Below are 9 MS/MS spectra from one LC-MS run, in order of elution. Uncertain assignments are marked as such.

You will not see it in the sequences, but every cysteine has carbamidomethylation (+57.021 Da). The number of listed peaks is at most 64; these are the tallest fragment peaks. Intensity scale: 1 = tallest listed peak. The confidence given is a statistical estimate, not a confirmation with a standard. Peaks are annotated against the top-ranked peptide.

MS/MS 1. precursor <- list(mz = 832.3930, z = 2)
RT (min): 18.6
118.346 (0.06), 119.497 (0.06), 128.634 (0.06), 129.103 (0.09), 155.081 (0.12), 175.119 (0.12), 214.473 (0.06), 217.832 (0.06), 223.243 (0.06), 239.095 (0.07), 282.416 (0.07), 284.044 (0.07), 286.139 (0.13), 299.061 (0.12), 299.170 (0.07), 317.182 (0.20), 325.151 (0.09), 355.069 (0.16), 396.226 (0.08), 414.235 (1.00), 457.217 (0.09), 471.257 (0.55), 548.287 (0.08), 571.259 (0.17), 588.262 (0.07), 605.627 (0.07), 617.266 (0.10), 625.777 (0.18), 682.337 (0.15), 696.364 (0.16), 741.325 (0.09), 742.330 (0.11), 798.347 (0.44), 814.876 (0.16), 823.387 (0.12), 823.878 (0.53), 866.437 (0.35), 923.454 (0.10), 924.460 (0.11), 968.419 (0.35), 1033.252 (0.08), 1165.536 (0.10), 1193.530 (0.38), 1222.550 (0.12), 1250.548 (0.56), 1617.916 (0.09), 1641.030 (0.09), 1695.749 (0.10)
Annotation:
y3+	317.182
y4+	414.235
y5+	471.257
y7+	696.364
y9+	866.437
y10+	923.454
y15++	682.337
b4+	457.217
b6+	571.259
b8+	741.325
b9+	798.347
b11+	968.419
b13+	1193.530
b14+	1250.548
b14++	625.777
y1-H2O+	129.103
y3-H2O+	299.170
y4-H2O+	396.226
b13-H2O++	588.262
b14-NH3++	617.266
a13+	1165.536
a14+	1222.550
precursor-H2O++	823.387
precursor-NH3++	823.878
GP internal	155.081
GP[Oxidation]GP internal	325.151
y10+ isotope	924.460
Suggested sequence: NGERGGP[Oxidation]GGP[Oxidation]GPQGPP[Oxidation]GK
Reliability: 0.75
Runners-up: none in contention
Neutral mass: 1662.771 Da

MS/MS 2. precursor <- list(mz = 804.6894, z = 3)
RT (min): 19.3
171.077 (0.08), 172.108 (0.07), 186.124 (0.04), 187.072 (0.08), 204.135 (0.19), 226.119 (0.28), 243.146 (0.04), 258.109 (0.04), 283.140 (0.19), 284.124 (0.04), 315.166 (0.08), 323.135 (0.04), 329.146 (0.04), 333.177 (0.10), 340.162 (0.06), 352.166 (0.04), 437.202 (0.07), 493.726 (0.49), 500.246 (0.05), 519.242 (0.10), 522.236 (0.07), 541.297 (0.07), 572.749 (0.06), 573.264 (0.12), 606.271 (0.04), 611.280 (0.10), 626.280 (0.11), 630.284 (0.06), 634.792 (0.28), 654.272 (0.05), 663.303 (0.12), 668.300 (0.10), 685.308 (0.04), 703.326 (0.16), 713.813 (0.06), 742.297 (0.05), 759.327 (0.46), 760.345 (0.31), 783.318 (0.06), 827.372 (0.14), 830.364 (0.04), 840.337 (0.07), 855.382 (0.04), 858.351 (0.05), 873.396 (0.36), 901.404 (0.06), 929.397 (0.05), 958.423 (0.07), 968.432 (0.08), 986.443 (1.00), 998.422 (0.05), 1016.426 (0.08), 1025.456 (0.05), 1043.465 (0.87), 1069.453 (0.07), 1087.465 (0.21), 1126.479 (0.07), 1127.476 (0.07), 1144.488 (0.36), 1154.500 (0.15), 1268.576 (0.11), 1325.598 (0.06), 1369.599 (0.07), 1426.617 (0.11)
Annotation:
y2+	204.135
y3+	333.177
y5+	519.242
y6+	606.271
y7+	703.326
y7++	352.166
y8+	760.345
y9+	873.396
y9++	437.202
y10+	986.443
y10++	493.726
y11+	1043.465
y11++	522.236
y13+	1268.576
y13++	634.792
y14+	1325.598
y14++	663.303
y18++	827.372
b2+	187.072
b6+	573.264
b7+	630.284
b8+	759.327
b10+	929.397
b11+	1016.426
b12+	1087.465
b13+	1144.488
b13++	572.749
b15+	1369.599
b15++	685.308
b16+	1426.617
b16++	713.813
y2-H2O+	186.124
y3-H2O+	315.166
y10-H2O+	968.432
y11-H2O+	1025.456
y12-NH3+	1154.500
y13-NH3++	626.280
b8-NH3+	742.297
b11-H2O+	998.422
b12-H2O+	1069.453
b13-H2O+	1126.479
a10+	901.404
P[Oxidation]G internal	171.077
PQ internal	226.119
NK internal	243.146
P[Oxidation]GS internal	258.109
GPQ internal	283.140
GP[Oxidation]P[Oxidation] internal	284.124
P[Oxidation]GSA internal	329.146
GPQG internal	340.162
b13-H2O+ isotope	1127.476
Suggested sequence: GESGNKGEP[Oxidation]GSAGPQGP[Oxidation]P[Oxidation]GPSGEEGK
Reliability: 0.75
Runners-up: none in contention
Neutral mass: 2411.046 Da

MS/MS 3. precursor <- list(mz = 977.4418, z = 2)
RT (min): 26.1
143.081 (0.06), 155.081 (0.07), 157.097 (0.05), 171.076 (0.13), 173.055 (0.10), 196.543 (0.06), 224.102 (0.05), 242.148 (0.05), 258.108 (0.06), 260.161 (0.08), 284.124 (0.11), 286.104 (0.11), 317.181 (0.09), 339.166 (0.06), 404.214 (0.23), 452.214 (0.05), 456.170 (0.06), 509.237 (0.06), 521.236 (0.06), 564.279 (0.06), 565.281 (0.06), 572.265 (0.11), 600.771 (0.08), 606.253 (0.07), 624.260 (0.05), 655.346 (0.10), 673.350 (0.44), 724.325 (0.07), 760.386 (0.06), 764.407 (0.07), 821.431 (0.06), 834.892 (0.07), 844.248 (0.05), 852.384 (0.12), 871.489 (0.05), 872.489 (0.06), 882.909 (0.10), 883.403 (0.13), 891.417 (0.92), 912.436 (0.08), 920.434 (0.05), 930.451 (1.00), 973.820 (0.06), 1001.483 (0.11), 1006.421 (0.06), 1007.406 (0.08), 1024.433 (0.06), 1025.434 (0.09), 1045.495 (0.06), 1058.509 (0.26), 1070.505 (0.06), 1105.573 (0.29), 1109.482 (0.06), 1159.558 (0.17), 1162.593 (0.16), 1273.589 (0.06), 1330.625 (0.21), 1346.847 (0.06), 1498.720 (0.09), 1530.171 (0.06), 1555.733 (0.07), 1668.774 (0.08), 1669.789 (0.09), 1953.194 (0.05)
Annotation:
y2+	260.161
y3+	317.181
y4+	404.214
y7+	673.350
y8+	760.386
y10+	930.451
y11+	1001.483
y12+	1058.509
y13+	1159.558
y14+	1273.589
y15+	1330.625
y17+	1498.720
y18+	1555.733
y19+	1668.774
y19++	834.892
y20++	891.417
b2+	173.055
b3+	286.104
b5+	456.170
b7+	624.260
b12+	1024.433
y2-H2O+	242.148
y7-H2O+	655.346
y10-H2O+	912.436
y20-NH3++	882.909
b7-H2O+	606.253
b12-H2O+	1006.421
b12-NH3+	1007.406
a3+	258.108
GP[Oxidation]-CO internal	143.081
GP internal	155.081
GV internal	157.097
GP[Oxidation] internal	171.076
GP[Oxidation]P[Oxidation] internal	284.124
P[Oxidation]GPA internal	339.166
P[Oxidation]P[Oxidation]GPA internal	452.214
P[Oxidation]P[Oxidation]GPAG internal	509.237
y19+ isotope	1669.789
Suggested sequence: DGP[Oxidation]P[Oxidation]GPAGNTGAP[Oxidation]GSP[Oxidation]GVSGP[Oxidation]K
Reliability: 0.75
Runners-up: none in contention
Neutral mass: 1952.869 Da

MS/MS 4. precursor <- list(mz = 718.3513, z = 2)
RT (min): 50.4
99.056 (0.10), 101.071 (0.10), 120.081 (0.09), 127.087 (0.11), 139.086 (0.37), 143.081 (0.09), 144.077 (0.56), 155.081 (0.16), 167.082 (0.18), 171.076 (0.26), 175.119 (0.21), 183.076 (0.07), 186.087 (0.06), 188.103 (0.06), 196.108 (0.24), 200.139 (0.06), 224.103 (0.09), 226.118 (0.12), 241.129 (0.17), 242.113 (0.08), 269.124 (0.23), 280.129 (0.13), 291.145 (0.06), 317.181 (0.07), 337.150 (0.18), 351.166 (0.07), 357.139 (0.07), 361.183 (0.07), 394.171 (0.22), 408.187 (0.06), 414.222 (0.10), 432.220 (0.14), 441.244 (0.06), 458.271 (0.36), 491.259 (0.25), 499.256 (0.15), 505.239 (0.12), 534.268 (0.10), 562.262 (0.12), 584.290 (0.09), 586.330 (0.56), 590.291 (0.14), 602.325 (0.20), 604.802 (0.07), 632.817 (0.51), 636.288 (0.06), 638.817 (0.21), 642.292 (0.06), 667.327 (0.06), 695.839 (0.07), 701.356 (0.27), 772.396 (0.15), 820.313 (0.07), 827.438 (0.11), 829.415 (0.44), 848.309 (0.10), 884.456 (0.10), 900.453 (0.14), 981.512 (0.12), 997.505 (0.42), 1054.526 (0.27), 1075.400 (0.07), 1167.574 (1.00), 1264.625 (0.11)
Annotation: no ion series assigned
Suggested sequence: none found
Neutral mass: 1434.688 Da

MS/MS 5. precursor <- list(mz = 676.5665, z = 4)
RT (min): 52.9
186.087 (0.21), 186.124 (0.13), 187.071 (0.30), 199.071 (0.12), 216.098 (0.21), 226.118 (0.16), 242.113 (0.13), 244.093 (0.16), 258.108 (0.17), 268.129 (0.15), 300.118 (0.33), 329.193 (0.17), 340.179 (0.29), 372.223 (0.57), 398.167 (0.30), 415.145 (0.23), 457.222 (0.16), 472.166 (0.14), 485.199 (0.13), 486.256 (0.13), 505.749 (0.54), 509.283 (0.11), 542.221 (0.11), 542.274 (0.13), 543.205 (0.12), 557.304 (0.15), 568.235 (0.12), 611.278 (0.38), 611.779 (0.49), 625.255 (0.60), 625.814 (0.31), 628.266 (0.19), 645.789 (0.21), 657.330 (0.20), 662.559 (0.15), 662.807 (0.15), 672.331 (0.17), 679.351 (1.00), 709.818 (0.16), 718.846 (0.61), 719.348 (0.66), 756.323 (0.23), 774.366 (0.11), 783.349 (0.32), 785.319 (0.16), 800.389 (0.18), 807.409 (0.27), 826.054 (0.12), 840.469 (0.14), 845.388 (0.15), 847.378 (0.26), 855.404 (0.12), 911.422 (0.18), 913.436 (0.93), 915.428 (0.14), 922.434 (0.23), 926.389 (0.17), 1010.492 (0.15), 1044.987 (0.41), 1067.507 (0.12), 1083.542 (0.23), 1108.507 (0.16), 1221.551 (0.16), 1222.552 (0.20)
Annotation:
y4+	372.223
y6+	557.304
y7+	672.331
y9+	800.389
y10+	913.436
y10++	457.222
y11+	1010.492
y11++	505.749
y12+	1067.507
b3+	242.113
b8+	756.323
b10+	926.389
b14++	645.789
b16++	709.818
b17++	783.349
b19++	847.378
y27-H2O++	1222.552
GPA internal	226.118
GAD internal	244.093
P[Oxidation]GP internal	268.129
GEP[Oxidation] internal	300.118
DGQP internal	398.167
P[Oxidation]GADGQ internal	542.221
P[Oxidation]GDRGE internal	628.266
Suggested sequence: GAP[Oxidation]GDRGEP[Oxidation]GPP[Oxidation]GPAGFAGPP[Oxidation]GADGQPGAK
Reliability: 0.35
Runners-up: none in contention
Neutral mass: 2702.237 Da

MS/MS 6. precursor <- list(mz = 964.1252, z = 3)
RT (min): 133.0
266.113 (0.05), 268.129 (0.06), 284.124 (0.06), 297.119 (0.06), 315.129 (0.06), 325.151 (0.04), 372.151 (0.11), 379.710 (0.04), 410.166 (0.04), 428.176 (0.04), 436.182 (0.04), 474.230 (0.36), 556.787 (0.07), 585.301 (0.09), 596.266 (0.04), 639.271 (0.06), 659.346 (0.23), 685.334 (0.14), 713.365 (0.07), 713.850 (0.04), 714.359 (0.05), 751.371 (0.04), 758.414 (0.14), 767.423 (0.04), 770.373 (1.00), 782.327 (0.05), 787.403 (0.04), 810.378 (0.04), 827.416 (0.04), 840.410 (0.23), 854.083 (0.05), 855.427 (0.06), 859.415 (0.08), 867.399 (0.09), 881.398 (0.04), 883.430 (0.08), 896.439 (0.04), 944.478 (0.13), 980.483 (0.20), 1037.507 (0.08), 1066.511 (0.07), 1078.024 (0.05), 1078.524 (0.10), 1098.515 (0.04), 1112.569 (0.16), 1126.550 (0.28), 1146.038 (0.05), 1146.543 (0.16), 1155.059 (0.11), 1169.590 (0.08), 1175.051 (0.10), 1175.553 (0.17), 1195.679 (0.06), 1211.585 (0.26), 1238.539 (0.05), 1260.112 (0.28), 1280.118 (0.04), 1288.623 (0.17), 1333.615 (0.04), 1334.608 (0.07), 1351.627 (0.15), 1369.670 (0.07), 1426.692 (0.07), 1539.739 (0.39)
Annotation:
y4+	474.230
y6+	659.346
y7+	758.414
y7++	379.710
y9+	944.478
y11+	1112.569
y11++	556.787
y12+	1169.590
y12++	585.301
y14+	1369.670
y14++	685.334
y15+	1426.692
y15++	713.850
y16+	1539.739
y16++	770.373
y18++	855.427
y22++	1078.024
y23++	1126.550
y24++	1155.059
y25++	1211.585
y26++	1260.112
y27++	1288.623
y27+++	859.415
b3+	315.129
b4+	372.151
b7+	639.271
b13+	1238.539
b14+	1351.627
y24-NH3++	1146.543
y27-NH3++	1280.118
b3-H2O+	297.119
b14-H2O+	1333.615
b14-NH3+	1334.608
GPP[Oxidation] internal	268.129
P[Oxidation]GP[Oxidation] internal	284.124
GPP[Oxidation]G internal	325.151
P[Oxidation]GP[Oxidation]SG internal	428.176
y22++ isotope	1078.524
Suggested sequence: GEQGPP[Oxidation]GPP[Oxidation]GFQGLP[Oxidation]GP[Oxidation]SGPAGEVGKP[Oxidation]GER
Reliability: 0.75
Runners-up: none in contention
Neutral mass: 2889.354 Da

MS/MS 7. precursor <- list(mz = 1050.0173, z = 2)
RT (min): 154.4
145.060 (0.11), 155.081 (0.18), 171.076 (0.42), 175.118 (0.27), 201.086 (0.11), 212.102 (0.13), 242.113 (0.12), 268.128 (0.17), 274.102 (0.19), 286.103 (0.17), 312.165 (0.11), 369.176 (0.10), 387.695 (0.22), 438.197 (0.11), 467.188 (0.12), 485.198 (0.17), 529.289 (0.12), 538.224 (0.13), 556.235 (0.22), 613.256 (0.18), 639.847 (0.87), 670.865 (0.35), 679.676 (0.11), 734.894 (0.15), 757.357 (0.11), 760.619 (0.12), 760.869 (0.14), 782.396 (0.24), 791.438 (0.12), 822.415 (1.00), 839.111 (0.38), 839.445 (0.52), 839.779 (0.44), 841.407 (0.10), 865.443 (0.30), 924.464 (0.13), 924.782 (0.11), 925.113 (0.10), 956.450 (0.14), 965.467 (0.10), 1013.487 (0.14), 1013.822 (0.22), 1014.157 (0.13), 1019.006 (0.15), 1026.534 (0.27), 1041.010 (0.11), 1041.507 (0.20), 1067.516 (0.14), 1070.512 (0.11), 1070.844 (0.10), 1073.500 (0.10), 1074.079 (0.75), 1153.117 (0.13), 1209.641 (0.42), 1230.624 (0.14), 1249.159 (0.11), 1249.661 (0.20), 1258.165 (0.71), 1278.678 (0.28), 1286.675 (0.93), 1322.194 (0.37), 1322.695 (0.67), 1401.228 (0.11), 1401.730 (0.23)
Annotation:
y1+	175.118
y10+	1026.534
y12+	1230.624
y16++	822.415
b11+	1073.500
y3-NH3+	312.165
y8-NH3+	839.445
y19-NH3++	956.450
b5-H2O+	438.197
precursor-H2O++	1041.010
precursor-NH3++	1041.507
Suggested sequence: GLP[Oxidation]GDAGREGFP[Oxidation]GPP[Oxidation]GFIGPR
Reliability: 0.35
Runners-up: none in contention
Neutral mass: 2098.020 Da

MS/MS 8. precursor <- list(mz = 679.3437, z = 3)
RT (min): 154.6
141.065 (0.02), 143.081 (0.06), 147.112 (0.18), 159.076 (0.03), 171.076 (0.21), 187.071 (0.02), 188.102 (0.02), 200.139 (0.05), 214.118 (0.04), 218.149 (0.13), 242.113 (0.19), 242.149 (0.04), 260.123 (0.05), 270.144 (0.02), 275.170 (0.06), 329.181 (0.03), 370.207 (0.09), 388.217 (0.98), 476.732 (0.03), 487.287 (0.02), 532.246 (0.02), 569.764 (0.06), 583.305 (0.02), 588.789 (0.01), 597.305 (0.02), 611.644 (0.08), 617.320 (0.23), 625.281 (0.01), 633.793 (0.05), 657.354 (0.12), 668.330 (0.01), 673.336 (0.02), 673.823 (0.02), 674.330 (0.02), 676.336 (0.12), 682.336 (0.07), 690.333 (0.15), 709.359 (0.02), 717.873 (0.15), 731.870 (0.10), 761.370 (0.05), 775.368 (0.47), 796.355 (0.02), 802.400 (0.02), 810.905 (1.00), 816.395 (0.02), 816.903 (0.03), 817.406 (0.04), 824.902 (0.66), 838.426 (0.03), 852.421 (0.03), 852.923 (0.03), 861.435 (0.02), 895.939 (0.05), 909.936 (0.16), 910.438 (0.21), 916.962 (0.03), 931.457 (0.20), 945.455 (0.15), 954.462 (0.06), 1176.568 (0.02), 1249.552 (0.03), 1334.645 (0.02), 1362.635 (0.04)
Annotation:
y1+	147.112
y2+	218.149
y3+	275.170
y4+	388.217
y5+	487.287
y7+	657.354
y7++	329.181
y19+++	617.320
b2+	187.071
b8+	796.355
b9++	476.732
b11++	569.764
b13++	633.793
b14++	690.333
b16++	775.368
b17++	824.902
b19++	909.936
b20++	945.455
y2-H2O+	200.139
y4-H2O+	370.207
y19-NH3++	916.962
b13-NH3+	1249.552
b13-NH3++	625.281
b14-NH3+	1362.635
b17-NH3++	816.395
a2+	159.076
precursor-H2O+++	673.336
P[Oxidation]G-CO internal	143.081
P[Oxidation]G internal	171.076
P[Oxidation]GA internal	242.113
AGI internal	242.149
P[Oxidation]GV internal	270.144
b17-NH3++ isotope	816.903
b17-NH3++ 2nd isotope	817.406
b19++ isotope	910.438
Suggested sequence: GEP[Oxidation]GPRGERGEAGIP[Oxidation]GVP[Oxidation]GAK
Reliability: 0.70
Runners-up: none in contention
Neutral mass: 2035.009 Da

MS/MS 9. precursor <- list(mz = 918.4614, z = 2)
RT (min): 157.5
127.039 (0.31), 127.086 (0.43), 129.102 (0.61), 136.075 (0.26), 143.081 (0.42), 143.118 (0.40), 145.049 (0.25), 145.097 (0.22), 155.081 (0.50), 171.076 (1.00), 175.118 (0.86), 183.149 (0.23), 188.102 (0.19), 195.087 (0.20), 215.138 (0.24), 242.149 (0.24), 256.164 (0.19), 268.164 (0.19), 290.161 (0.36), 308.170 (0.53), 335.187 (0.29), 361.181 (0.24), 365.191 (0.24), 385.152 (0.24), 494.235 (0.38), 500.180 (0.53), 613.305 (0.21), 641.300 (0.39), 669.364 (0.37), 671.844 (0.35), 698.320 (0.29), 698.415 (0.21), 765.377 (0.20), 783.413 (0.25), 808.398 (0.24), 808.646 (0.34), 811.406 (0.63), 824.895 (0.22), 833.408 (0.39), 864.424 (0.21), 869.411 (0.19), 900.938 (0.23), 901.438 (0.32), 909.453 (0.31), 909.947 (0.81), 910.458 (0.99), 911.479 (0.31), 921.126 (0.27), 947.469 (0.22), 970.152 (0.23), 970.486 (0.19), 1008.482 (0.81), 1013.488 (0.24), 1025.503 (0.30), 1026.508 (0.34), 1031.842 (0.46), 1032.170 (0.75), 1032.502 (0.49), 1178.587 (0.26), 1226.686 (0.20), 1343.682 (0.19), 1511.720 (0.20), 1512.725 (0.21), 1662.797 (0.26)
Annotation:
y1+	175.118
y3+	361.181
y10+	1025.503
y13++	671.844
y16++	833.408
b3+	308.170
b4+	365.191
b5+	494.235
b6+	641.300
b7+	698.320
b8+	811.406
y5-NH3+	613.305
y10-NH3+	1008.482
y12-NH3+	1178.587
y15-NH3+	1511.720
y16-NH3++	824.895
b3-H2O+	290.161
a2+	143.118
a8+	783.413
precursor-H2O++	909.453
precursor-NH3++	909.947
y10+ isotope	1026.508
y15-NH3+ isotope	1512.725
Suggested sequence: GLHGEFGLP[Oxidation]GPAGP[Oxidation]RGER
Reliability: 0.60
Runners-up: GLHGEFGLPGP[Oxidation]AGP[Oxidation]RGER (0.05); GLHGEFGLP[Oxidation]GP[Oxidation]AGPRGER (0.05)
Too few site-determining ions to place the modification firmly.
Neutral mass: 1834.908 Da

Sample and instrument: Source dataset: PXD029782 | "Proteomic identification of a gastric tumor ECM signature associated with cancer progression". Sampled organism(s): Homo sapiens. Tissue fragments decellularized (hypotonic buffer, 0.1% SDS, DNase); ECM homogenized in urea, reduced with DTT, alkylated with iodoacetamide, digested with PNGaseF and trypsin/Lys-C; label-free nanoLC-MS/MS on Ultimate 3000 with Q Exactive. Recorded for this sample: material: normal distant gastric mucosa ECM (decellularized); clinical group: gastric adenocarcinoma patient. Enzyme used for proteolysis: trypsin. Instrument used: Q Exactive. Fragmentation used: HCD.